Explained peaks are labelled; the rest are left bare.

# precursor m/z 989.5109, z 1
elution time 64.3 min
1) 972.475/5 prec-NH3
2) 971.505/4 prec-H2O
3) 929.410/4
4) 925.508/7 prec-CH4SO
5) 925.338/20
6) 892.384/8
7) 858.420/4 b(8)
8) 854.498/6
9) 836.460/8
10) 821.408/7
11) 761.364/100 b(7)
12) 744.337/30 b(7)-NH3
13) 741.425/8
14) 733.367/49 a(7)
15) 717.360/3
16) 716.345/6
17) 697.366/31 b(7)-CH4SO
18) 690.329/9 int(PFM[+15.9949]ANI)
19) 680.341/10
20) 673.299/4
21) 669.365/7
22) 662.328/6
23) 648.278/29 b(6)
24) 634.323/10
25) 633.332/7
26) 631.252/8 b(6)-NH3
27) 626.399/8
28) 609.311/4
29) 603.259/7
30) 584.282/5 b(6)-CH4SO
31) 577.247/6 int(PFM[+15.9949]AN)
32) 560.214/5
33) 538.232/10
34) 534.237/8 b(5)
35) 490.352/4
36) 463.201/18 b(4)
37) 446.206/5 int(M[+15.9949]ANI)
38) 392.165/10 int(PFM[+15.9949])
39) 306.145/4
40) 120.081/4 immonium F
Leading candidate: APFM[+15.9949]ANIPL (99%)
Elemental formula: C46H72N10O12S | Share of listed intensity explained: 68% | Source protein: Prosaposin (PSAP, P07602) | Residues: 169-177 | Order not fixed by the main ion series: A1-M4

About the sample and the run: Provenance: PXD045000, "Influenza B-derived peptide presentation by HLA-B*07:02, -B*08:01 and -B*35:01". Sample from Homo sapiens. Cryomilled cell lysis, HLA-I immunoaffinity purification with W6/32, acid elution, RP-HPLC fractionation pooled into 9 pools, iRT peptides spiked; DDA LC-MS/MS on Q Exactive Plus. Sample details: strain: C1R.B*07:02; material: B-lymphoblastoid cells; genotype: transfected with HLA-B*07:02; treatment: uninfected; extract: HLA class I peptides immunopurified with W6/32 antibody; fraction: pool 1. Note that the peptides were measured with no protease digestion.